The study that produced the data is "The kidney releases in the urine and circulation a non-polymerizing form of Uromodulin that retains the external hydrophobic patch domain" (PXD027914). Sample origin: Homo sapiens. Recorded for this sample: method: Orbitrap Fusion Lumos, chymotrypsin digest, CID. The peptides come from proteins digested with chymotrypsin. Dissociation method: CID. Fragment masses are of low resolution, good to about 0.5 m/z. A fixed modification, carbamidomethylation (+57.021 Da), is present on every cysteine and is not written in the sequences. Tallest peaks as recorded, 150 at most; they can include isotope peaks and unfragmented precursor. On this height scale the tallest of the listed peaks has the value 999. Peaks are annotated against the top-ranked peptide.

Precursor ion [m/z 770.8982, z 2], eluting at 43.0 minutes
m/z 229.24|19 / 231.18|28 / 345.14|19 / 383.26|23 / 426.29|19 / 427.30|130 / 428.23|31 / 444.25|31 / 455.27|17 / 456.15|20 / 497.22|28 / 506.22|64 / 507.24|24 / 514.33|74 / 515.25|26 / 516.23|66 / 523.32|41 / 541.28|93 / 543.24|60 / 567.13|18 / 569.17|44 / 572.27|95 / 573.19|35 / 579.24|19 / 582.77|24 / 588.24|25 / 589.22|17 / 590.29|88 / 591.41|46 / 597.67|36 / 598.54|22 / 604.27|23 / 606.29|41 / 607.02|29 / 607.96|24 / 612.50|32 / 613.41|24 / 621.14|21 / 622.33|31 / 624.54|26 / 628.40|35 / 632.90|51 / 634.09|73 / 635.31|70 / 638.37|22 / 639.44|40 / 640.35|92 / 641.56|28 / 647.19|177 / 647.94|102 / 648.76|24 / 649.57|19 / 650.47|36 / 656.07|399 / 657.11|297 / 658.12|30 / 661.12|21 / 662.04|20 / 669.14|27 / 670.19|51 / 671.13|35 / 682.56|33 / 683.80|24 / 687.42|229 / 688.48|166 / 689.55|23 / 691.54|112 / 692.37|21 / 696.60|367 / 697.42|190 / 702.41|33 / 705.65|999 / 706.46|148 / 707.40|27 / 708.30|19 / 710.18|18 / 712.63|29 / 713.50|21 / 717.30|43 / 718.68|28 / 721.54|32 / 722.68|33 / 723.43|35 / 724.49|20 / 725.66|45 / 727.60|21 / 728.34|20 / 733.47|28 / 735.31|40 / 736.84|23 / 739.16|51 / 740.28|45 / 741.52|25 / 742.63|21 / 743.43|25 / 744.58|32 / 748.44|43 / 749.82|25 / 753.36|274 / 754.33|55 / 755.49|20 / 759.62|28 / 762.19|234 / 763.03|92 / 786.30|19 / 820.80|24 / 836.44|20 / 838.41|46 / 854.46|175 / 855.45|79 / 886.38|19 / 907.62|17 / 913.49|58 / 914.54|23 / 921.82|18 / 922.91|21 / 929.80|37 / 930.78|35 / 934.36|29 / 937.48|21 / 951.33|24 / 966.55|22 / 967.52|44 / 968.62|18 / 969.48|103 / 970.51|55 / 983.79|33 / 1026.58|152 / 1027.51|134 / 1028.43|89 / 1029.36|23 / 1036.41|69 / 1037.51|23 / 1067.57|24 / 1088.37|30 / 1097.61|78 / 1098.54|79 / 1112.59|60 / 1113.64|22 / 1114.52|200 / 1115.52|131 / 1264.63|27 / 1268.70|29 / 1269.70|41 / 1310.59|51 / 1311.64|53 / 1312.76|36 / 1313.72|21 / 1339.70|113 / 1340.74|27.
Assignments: 231.18 y2 +VL; 427.30 y4 +PV; 514.33 y5 +S; 628.40 y6 +N; 854.46 y8 +PE; 969.48 y9 +D; 1097.61 y10 +K; 444.25 b4; 572.27 b5 +K; 687.42 b6 +D; 913.49 b8 +PE; 1027.51 b9 +N; 1114.52 b10 +S; 1310.59 b12 +PV; 656.07 b12++; 705.65 b13++ +V; 836.44 y8-H2O; 647.94 y12-H2O++; 696.60 b13-H2O++; 762.19 p-H2O++; 428.23 y4 M+1; 515.25 y5 M+1; 573.19 b5 M+1; 855.45 y8 M+1; 914.54 b8 M+1; 970.51 y9 M+1; 1028.43 b9 M+1; 1115.52 b10 M+1
Top hit: VESQKDPENSPVVL - high
Elemental formula: C66H109N17O25
Matched intensity: 43%
Cleavages seen: 8 of 13
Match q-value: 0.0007
From protein: Lysosomal protective protein (CTSA, P10619)
Organism: Homo sapiens
Neutral mass: 1539.782 Da
Residues the ladder does not order: V1-Q4, P7-E8, P11-V12